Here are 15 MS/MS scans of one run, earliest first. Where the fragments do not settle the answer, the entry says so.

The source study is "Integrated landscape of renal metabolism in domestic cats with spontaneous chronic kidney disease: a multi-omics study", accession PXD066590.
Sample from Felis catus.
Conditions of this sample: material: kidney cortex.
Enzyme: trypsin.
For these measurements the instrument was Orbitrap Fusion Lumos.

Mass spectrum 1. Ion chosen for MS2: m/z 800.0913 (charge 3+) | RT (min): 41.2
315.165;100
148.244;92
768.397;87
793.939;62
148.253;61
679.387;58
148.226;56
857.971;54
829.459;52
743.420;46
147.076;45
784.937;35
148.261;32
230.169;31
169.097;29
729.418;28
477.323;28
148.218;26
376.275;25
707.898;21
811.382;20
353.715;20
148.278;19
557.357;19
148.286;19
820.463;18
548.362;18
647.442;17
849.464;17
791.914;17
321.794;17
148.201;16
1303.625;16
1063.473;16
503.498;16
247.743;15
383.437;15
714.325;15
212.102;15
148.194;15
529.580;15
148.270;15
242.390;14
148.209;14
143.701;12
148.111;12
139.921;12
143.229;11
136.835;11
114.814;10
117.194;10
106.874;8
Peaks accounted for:
- 147.076: y1+
- 212.102: internal GPG
- 230.169: intact tag
- 315.165: y3+
- 557.357: b6++
- 679.387: b8++
- 707.898: b9++
- 743.420: b10++
- 784.937: b11-H2O++
- 793.939: b11++
- 829.459: b12++
- 849.464: b13-NH3++
- 857.971: b13++
Sequence: [TMT6plex]-ISK[TMT6plex]TPQEN[Deamidated]GATAGPGSQPAQ, probability 0.85 or other, probability 0.15
Modified residues: a TMT 6/10/11-plex tag on the N-terminus, a TMT 6/10/11-plex tag on K3 and deamidation on N8; Formula: C96[13C]8H170N26[15N]2O36; Theoretical neutral mass: 2397.2542 Da; Precursor error: -0.9 ppm; From protein: 1-acylglycerol-3-phosphate O-acyltransferase (AGPAT2, A0ABI8A931); Organism: Felis catus; Precursor neutral mass: 2397.252 Da

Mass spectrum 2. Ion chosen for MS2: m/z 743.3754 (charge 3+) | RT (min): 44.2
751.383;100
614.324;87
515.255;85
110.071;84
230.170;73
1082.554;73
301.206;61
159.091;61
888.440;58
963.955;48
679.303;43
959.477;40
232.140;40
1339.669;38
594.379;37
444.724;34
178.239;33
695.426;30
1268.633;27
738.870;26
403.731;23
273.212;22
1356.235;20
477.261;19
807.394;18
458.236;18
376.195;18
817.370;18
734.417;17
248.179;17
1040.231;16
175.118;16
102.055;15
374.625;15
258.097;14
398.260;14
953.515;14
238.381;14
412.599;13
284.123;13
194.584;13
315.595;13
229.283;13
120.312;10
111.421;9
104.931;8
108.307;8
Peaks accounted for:
- 102.055: imm(E)
- 110.071: imm(H)
- 159.091: imm(W)
- 175.118: y1+
- 230.170: intact tag
- 232.140: y2+
- 273.212: a1+
- 284.123: internal GPE
- 301.206: b1+
- 376.195: y7++
- 398.260: b2+
- 444.724: y8++
- 458.236: y4+
- 515.255: y5+
- 594.379: b4+
- 614.324: y6+
- 695.426: b5+
- 738.870: b11++
- 751.383: y7+
- 807.394: b12++
- 817.370: y14++
- 888.440: y8+
- 953.515: b7+
- 959.477: y9+
- 963.955: y17++
- 1082.554: b8+
- 1268.633: b9+
- 1339.669: b10+
Sequence: [TMT6plex]-APPVTEEEWAHHVGPEGR picked at isotope +1, probability 0.99
Modified residues: a TMT 6/10/11-plex tag on the N-terminus; Formula: C96[13C]4H148N27[15N]O30; Theoretical neutral mass: 2226.1021 Da; From protein: Rab-GAP TBC domain-containing protein (TBC1D17, A0ABI7Z545); Organism: Felis catus; Precursor neutral mass: 2227.104 Da (M+1 peak)

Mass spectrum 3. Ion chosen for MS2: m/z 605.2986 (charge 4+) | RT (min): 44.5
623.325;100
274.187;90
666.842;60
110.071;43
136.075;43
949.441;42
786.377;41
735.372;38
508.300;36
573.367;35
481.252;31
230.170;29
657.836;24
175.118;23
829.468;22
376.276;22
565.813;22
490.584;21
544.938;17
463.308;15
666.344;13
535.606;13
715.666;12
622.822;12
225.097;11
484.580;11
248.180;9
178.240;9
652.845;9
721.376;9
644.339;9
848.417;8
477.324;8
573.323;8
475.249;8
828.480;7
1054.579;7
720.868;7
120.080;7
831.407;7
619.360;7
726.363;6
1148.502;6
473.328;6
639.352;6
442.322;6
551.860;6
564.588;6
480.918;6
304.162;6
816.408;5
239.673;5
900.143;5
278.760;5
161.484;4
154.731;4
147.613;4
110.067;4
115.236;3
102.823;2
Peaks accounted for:
- 110.071: imm(H)
- 120.080: imm(F)
- 136.075: imm(Y)
- 175.118: y1+
- 225.097: internal SH
- 230.170: intact tag
- 274.187: y2+
- 490.584: b10+++
- 508.300: b6++
- 544.938: b11+++
- 565.813: b7++
- 657.836: b9-H2O++
- 666.842: b9++
- 715.666: b15+++
- 726.363: b10-H2O++
- 735.372: b10++
- 786.377: y6+
- 949.441: y7+
Sequence: [TMT6plex]-GAGQK[TMT6plex]DN[Deamidated]DSHYYFSDVR, probability 0.98
Modified residues: a TMT 6/10/11-plex tag on the N-terminus, a TMT 6/10/11-plex tag on K5 and deamidation on N7; Formula: C100[13C]8H158N26[15N]2O35; Theoretical neutral mass: 2417.1653 Da; Precursor error: -0.0 ppm; From protein: Long-chain-fatty-acid--CoA ligase (ACSL5, A0ABI7W132); Organism: Felis catus; Precursor neutral mass: 2417.165 Da

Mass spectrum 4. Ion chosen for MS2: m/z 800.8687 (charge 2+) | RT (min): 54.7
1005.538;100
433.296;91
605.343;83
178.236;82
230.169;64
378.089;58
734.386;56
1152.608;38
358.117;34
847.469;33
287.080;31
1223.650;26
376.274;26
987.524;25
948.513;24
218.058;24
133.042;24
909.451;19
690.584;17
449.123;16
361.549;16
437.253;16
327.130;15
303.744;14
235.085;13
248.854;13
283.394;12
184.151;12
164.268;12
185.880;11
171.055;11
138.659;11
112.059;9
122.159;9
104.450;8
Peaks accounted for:
- 133.042: a1+
- 218.058: b2+
- 230.169: intact tag
- 376.274: y1+
- 378.089: b3+
- 433.296: y2+
- 449.123: b4+
- 605.343: y4+
- 734.386: y5+
- 847.469: y6+
- 948.513: y7+
- 987.524: y8-H2O+
- 1005.538: y8+
- 1152.608: y9+
- 1223.650: y10+
Sequence: C[Carbamidomethyl]GC[Carbamidomethyl]AFGTLEGDGK[TMT6plex], probability 0.99
Modified residues: carbamidomethylation on C1, carbamidomethylation on C3 and a TMT 6/10/11-plex tag on K13; Formula: C63[13C]4H106N17[15N]O23S2; Theoretical neutral mass: 1599.7224 Da; Precursor error: +0.3 ppm; From protein: EGF-like domain-containing protein (LRP2, A0ABI8A380); Organism: Felis catus; Precursor neutral mass: 1599.723 Da

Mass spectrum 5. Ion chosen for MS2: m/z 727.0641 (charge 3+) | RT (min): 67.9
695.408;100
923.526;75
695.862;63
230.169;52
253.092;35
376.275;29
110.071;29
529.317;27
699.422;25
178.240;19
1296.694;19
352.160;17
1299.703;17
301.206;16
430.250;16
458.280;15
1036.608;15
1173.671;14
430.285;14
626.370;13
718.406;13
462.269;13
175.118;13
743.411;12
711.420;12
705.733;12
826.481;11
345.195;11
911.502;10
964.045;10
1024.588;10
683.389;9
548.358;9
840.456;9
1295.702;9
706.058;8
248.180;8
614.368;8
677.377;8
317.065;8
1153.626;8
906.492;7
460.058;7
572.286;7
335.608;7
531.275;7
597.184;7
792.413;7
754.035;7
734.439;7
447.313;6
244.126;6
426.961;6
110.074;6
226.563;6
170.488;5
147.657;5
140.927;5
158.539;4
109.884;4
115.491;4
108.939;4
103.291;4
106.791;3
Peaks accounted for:
- 110.071: imm(H)
- 175.118: y1+
- 253.092: b2+
- 352.160: b3+
- 462.269: y8++
- 572.286: b9++
- 826.481: y7+
- 923.526: y8+
- 964.045: y16++
- 1036.608: y9+
- 1173.671: y10+
Sequence: DHVYLQLHHLPPEQLAIR, probability 0.90
Modified residues: none; Formula: C100H155N29O26; Theoretical neutral mass: 2178.1698 Da; Precursor error: +0.3 ppm; From protein: Succinate dehydrogenase [ubiquinone] flavoprotein subunit, mitochondrial (SDHA, A0ABI7VTC6); Organism: Felis catus; Precursor neutral mass: 2178.170 Da

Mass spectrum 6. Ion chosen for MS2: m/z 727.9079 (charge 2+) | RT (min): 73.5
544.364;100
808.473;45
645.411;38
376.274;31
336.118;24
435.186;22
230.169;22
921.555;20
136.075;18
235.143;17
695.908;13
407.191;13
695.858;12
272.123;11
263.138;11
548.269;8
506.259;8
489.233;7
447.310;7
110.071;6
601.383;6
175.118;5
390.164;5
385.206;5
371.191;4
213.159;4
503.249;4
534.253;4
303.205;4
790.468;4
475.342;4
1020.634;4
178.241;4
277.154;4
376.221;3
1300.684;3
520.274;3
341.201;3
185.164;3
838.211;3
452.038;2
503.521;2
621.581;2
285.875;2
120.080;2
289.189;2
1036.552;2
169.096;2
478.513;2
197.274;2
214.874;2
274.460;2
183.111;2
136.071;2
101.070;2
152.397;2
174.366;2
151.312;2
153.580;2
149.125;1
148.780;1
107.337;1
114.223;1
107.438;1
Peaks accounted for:
- 136.075: imm(Y)
- 169.096: internal PA
- 185.164: internal VI-CO
- 213.159: internal VI
- 230.169: intact tag
- 235.143: a2+
- 263.138: b2+
- 272.123: internal GDV
- 277.154: internal IY
- 336.118: internal YGD
- 376.221: internal VIY
- 376.274: y1+
- 385.206: internal GDVI
- 407.191: a4+
- 435.186: b4+
- 447.310: y2+
- 506.259: a5+
- 534.253: b5+
- 544.364: y3+
- 645.411: y4+
- 790.468: y5-H2O+
- 808.473: y5+
- 921.555: y6+
- 1020.634: y7+
Sequence: VYGDVIYTPAK[TMT6plex], probability 0.99
Modified residues: a TMT 6/10/11-plex tag on K11; Formula: C66[13C]4H108N13[15N]O19; Theoretical neutral mass: 1453.8020 Da; Precursor error: -0.5 ppm; From protein: Succinate-semialdehyde dehydrogenase (ALDH5A1, A0ABI7ZDB1); Organism: Felis catus; Precursor neutral mass: 1453.801 Da

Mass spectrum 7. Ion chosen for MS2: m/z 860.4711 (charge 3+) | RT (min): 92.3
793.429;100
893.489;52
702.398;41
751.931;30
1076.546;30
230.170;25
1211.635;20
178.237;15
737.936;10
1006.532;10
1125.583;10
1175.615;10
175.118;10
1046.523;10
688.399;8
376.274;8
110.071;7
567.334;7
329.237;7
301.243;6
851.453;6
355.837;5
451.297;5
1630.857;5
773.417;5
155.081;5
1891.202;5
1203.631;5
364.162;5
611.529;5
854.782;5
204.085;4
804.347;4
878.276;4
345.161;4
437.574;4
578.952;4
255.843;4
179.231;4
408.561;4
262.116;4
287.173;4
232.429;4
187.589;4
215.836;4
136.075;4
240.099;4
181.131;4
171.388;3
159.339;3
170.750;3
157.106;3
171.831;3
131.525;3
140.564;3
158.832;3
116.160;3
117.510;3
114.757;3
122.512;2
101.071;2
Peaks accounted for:
- 101.071: imm(Q)
- 110.071: imm(H)
- 157.106: y1-H2O+
- 175.118: y1+
- 230.170: intact tag
- 301.243: a1+
- 329.237: b1+
- 364.162: internal PEH
- 567.334: y5+
- 702.398: b8++
- 751.931: b9++
- 773.417: b5+
- 793.429: y7+
- 893.489: b12++
- 1006.532: b14++
- 1046.523: b7+
- 1076.546: y10+
- 1125.583: y18++
- 1175.615: y11+
Sequence: [TMT6plex]-VNQAMC[Carbamidomethyl]LK[TMT6plex]VPADPEHLAAR picked at isotope +1, probability 0.90
Modified residues: a TMT 6/10/11-plex tag on the N-terminus, carbamidomethylation on C6 and a TMT 6/10/11-plex tag on K8; Formula: C106[13C]8H190N30[15N]2O31S2; Theoretical neutral mass: 2577.3925 Da; From protein: L-gulonate 3-dehydrogenase (CRYL1, A0ABI7YSW0); Organism: Felis catus; Precursor neutral mass: 2578.391 Da (M+1 peak)

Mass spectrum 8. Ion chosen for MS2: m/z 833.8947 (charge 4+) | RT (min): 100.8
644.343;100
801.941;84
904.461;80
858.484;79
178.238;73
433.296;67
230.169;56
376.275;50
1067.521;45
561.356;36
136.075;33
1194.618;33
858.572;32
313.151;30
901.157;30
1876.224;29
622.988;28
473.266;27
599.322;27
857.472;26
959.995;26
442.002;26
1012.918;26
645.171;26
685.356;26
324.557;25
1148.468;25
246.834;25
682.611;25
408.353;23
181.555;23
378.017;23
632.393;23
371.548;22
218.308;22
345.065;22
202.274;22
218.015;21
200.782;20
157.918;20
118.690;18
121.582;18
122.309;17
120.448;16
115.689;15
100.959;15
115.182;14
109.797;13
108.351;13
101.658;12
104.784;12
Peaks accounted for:
- 136.075: imm(Y)
- 230.169: intact tag
- 313.151: internal PGAS
- 376.275: y1+
- 433.296: y2+
- 473.266: y7++
- 561.356: y3+
- 632.393: y4+
- 644.343: b4+
- 858.484: y6+
- 904.461: b6+
- 1067.521: b7+
Sequence: [TMT6plex]-LGEDPYYTEN[Deamidated]GGGQGYSSGPGASPEAQGK[TMT6plex], probability 0.85 or other, probability 0.15
Modified residues: a TMT 6/10/11-plex tag on the N-terminus, deamidation on N10 and a TMT 6/10/11-plex tag on K29; Formula: C138[13C]8H216N34[15N]2O53; Theoretical neutral mass: 3331.5523 Da; Precursor error: -0.8 ppm; From protein: CD34 molecule (CD34, A0ABI7W8G8); Organism: Felis catus; Precursor neutral mass: 3331.550 Da

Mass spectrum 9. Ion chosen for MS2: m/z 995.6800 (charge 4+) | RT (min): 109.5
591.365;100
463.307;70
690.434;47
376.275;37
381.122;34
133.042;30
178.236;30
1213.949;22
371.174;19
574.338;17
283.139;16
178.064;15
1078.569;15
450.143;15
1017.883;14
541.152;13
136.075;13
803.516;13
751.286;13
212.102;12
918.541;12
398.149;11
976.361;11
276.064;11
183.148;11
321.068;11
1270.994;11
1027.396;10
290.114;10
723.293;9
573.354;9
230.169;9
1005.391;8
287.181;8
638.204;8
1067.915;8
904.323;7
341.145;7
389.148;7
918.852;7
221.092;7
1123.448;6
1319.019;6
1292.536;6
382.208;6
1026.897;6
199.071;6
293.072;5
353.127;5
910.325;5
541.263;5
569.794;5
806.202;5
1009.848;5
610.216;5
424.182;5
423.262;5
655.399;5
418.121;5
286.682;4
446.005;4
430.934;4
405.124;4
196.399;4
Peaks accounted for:
- 133.042: imm(C(cam))
- 136.075: imm(Y)
- 212.102: internal PN
- 221.092: b2+
- 230.169: intact tag
- 276.064: internal C[Carbamidomethyl]D
- 283.139: internal PNA
- 287.181: y3-H2O++
- 293.072: internal C[Carbamidomethyl]C[Carbamidomethyl]-CO
- 321.068: internal C[Carbamidomethyl]C[Carbamidomethyl]
- 341.145: internal PQD
- 353.127: a3+
- 371.174: internal C[Carbamidomethyl]PI
- 376.275: y1+
- 381.122: b3+
- 382.208: internal PNAV
- 389.148: internal C[Carbamidomethyl]DL
- 418.121: internal C[Carbamidomethyl]C[Carbamidomethyl]P
- 463.307: y2+
- 541.152: b4+
- 541.263: internal PQDTV
- 573.354: y3-H2O+
- 574.338: y3-NH3+
- 591.365: y3+
- 638.204: b5+
- 690.434: y4+
- 723.293: a6+
- 751.286: b6+
- 803.516: y5+
- 918.541: y6+
- 1078.569: y7+
Sequence: YGC[Carbamidomethyl]C[Carbamidomethyl]PIPNAVC[Carbamidomethyl]C[Carbamidomethyl]SDHLHC[Carbamidomethyl]C[Carbamidomethyl]PQDTVC[Carbamidomethyl]DLVQSK[TMT6plex], probability 0.90
Modified residues: carbamidomethylation on C3, carbamidomethylation on C4, carbamidomethylation on C11, carbamidomethylation on C12, carbamidomethylation on C18, carbamidomethylation on C19, carbamidomethylation on C25 and a TMT 6/10/11-plex tag on K31; Formula: C159[13C]4H256N47[15N]O54S7; Theoretical neutral mass: 3978.6911 Da; Precursor error: -0.1 ppm; From protein: G-protein coupled receptors family 2 profile 1 domain-containing protein (GRN, A0ABI7ZKN1); Organism: Felis catus; Precursor neutral mass: 3978.691 Da

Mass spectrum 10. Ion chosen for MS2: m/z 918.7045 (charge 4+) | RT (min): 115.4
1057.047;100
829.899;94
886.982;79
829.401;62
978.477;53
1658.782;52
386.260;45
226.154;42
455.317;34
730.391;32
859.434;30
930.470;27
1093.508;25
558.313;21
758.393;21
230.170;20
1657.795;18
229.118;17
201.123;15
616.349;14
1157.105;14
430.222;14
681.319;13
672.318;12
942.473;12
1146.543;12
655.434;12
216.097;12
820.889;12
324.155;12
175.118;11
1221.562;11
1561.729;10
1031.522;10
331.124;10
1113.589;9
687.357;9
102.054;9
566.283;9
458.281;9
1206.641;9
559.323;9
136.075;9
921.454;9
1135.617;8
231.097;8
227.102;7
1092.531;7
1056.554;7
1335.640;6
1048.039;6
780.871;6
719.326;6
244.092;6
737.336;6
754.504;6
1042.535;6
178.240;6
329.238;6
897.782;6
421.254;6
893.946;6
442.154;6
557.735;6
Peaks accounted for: no ion series assigned
Sequence: no confident match
Precursor neutral mass: 3670.789 Da

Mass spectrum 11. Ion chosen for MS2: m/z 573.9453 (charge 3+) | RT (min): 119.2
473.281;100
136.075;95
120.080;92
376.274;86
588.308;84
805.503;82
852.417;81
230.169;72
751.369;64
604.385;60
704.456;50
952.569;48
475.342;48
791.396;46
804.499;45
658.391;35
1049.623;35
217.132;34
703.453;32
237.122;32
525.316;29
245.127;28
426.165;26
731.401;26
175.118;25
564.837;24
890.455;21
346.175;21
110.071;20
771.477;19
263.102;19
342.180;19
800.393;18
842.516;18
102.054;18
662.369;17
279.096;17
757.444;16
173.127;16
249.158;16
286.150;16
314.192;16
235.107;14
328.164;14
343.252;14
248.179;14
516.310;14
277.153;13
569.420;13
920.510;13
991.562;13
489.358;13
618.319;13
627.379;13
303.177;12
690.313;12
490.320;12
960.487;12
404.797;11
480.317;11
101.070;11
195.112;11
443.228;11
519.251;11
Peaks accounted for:
- 101.070: imm(Q)
- 102.054: imm(E)
- 120.080: imm(F)
- 136.075: imm(Y)
- 175.118: y1+
- 235.107: a2+
- 263.102: b2+
- 286.150: y2-NH3+
- 303.177: y2+
- 426.165: b3+
- 473.281: y4+
- 588.308: y5+
- 751.369: y6+
- 852.417: y7+
Sequence: FDYIETVTYDGIQR, probability 0.99
Modified residues: none; Formula: C78H114N18O26; Theoretical neutral mass: 1718.8152 Da; Precursor error: -0.6 ppm; From protein: EGF-like domain-containing protein (LRP2, A0ABI8A380); Organism: Felis catus; Precursor neutral mass: 1718.814 Da

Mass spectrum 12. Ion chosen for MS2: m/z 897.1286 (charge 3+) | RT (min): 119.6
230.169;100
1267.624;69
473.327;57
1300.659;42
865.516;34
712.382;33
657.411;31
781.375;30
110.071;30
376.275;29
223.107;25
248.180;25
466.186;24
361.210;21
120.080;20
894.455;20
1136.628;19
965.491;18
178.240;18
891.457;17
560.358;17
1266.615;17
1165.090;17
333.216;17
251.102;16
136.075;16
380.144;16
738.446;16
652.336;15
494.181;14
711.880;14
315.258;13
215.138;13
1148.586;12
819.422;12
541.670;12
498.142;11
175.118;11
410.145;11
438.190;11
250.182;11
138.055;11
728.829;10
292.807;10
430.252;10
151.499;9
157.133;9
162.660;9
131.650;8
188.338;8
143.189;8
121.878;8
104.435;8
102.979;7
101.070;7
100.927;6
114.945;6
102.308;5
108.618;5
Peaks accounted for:
- 101.070: imm(Q)
- 120.080: imm(F)
- 136.075: imm(Y)
- 230.169: intact tag
- 333.216: a1+
- 361.210: b1+
- 376.275: y1+
- 652.336: b4+
- 711.880: y10++
- 712.382: y10++ isotope
- 781.375: b5+
- 894.455: b6+
- 965.491: b7+
- 1266.615: b10+
- 1267.624: b10+ isotope
Sequence: [TMT6plex]-MYGAELASVDFQQASEEARK[TMT6plex] picked at isotope +1, probability 0.85 or other, probability 0.15
Modified residues: a TMT 6/10/11-plex tag on the N-terminus and a TMT 6/10/11-plex tag on K20; Formula: C111[13C]8H188N28[15N]2O38S; Theoretical neutral mass: 2687.3631 Da; From protein: Serpin domain-containing protein (SERPINB1, A0ABI7ZJH1); Organism: Felis catus; Precursor neutral mass: 2688.364 Da (M+1 peak)

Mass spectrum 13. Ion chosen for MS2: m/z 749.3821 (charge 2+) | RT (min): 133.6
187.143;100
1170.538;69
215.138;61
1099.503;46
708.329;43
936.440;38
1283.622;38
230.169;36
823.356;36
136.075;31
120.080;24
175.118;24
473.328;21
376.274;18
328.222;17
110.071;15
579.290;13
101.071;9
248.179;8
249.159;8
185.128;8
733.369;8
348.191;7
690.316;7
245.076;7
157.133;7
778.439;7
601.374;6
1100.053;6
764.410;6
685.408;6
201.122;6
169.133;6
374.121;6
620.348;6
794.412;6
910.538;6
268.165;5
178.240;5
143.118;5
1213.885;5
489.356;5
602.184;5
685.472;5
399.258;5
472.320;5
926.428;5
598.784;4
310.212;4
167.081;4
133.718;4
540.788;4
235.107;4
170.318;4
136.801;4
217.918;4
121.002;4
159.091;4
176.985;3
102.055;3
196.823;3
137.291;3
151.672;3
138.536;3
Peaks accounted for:
- 101.071: imm(Q)
- 102.055: imm(E)
- 120.080: imm(F)
- 136.075: imm(Y)
- 157.133: internal IA-CO
- 175.118: y1+
- 185.128: internal IA
- 187.143: a2+
- 215.138: b2+
- 235.107: internal AY
- 245.076: internal DE
- 310.212: b3-H2O+
- 328.222: b3+
- 348.191: internal IAY
- 399.258: b4+
- 579.290: y4+
- 690.316: y5-H2O+
- 708.329: y5+
- 823.356: y6+
- 936.440: y7+
- 1099.503: y8+
- 1170.538: y9+
- 1283.622: y10+
Sequence: TIIAYIDEQFER, probability 0.99
Modified residues: none; Formula: C68H104N16O22; Theoretical neutral mass: 1496.7511 Da; Precursor error: -1.0 ppm; From protein: Septin (SEPTIN2, A0ABI7XG04); Organism: Felis catus; Precursor neutral mass: 1496.750 Da

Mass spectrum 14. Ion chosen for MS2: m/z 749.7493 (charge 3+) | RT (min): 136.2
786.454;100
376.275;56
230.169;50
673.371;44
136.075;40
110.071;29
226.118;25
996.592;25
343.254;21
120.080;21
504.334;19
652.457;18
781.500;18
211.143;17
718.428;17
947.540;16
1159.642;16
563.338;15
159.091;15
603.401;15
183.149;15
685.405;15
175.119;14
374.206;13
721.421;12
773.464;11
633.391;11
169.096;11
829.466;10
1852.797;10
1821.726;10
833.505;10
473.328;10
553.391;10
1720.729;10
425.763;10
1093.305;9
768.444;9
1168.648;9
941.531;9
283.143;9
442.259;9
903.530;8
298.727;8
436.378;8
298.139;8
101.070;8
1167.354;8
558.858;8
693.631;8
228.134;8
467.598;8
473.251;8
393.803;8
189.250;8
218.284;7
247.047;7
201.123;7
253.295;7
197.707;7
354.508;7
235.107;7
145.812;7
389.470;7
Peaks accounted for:
- 101.070: imm(Q)
- 230.169: intact tag
- 343.254: b1+
- 376.275: y1+
- 504.334: y2+
- 553.391: b3+
- 603.401: y3+
- 652.457: b4+
- 718.428: y4+
- 781.500: b5+
- 829.466: y5-NH3+
- 941.531: b6+
- 947.540: y6+
- 1168.648: b8+
Sequence: [TMT6plex]-LPLVEC[Carbamidomethyl]VQMTQDVQK[TMT6plex] picked at isotope +1, probability 0.99
Modified residues: a TMT 6/10/11-plex tag on the N-terminus, carbamidomethylation on C6 and a TMT 6/10/11-plex tag on K15; Formula: C92[13C]8H170N22[15N]2O29S2; Theoretical neutral mass: 2245.2216 Da; From protein: ATP-dependent 6-phosphofructokinase (PFKP, A0ABI7YTJ9); Organism: Felis catus; Precursor neutral mass: 2246.226 Da (M+1 peak)

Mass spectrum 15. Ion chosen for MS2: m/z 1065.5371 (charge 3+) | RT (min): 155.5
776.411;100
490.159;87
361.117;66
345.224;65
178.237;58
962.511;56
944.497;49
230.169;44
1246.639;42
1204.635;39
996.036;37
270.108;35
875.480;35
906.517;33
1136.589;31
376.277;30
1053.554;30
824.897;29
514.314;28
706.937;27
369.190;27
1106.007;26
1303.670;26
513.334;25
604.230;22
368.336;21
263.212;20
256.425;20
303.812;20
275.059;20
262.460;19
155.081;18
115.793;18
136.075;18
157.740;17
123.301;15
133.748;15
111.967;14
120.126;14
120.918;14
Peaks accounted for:
- 136.075: imm(Y)
- 230.169: intact tag
- 345.224: y3+
- 514.314: b3+
- 776.411: b5+
- 824.897: y16++
- 875.480: b6+
- 944.497: b7-H2O+
- 962.511: b7+
- 1136.589: y10+
- 1204.635: b9+
Sequence: [TMT6plex]-GLNFDVSLEVGQGPGAGDDTEVYIADLGR picked at isotope +1, probability 0.90
Modified residues: a TMT 6/10/11-plex tag on the N-terminus; Formula: C136[13C]4H218N35[15N]O49; Theoretical neutral mass: 3192.5778 Da; From protein: Polymeric immunoglobulin receptor (PIGR, A0ABI7W8F2); Organism: Felis catus; Precursor neutral mass: 3193.589 Da (M+1 peak)